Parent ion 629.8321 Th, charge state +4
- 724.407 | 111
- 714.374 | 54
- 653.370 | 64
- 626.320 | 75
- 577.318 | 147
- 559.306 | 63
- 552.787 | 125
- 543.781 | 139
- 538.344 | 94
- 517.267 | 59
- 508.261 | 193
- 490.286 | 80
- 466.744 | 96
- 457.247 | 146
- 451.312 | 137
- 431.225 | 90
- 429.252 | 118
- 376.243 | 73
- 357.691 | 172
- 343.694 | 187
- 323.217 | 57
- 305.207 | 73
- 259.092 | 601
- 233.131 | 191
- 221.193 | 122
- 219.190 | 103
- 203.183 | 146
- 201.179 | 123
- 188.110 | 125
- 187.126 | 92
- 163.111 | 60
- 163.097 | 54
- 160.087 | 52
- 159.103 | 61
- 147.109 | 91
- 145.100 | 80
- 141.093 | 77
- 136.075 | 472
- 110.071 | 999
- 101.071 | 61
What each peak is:
- 451.312: y1
- 538.344: y2
- 653.370: y3
- 724.407: y4
- 376.243: b1
- 490.286: b2
- 577.318: b3
- 714.374: b4
- 357.691: b4++
- 431.225: b5++
- 466.744: b6++
- 517.267: b7++
- 552.787: b8++
- 626.320: b9++
- 559.306: b3-H2O
- 508.261: b7-H2O++
- 543.781: b8-H2O++
- 101.071: immonium Q
- 110.071: immonium H
- 136.075: immonium Y
- 305.207: whole tag
Proposed peptide: (itraq8)-ANSHFATAFYQHLADSK(itraq8)
Reliability: confident
Competing matches: none in contention
Mods: an iTRAQ 8-plex tag on the N-terminus and an iTRAQ 8-plex tag on K17; Chemical formula: C100[13C]14H170N30[15N]2O32; Calculated mass: 2515.3069 Da; Backbone bonds with an ion: 13 of 16; Source protein: Antithrombin-III (SERPINC1, P41361); Precursor neutral mass: 2515.299 Da

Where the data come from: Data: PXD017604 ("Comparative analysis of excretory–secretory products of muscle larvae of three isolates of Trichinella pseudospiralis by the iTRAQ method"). The sample derives from Trichinella pseudospiralis. Recorded for this sample: material: excretory-secretory products of muscle larvae; time: muscle larva stage; isolates mixed: USA, Australia, Russia (2 channels each). Digested with trypsin. The mass spectrometer was Q Exactive.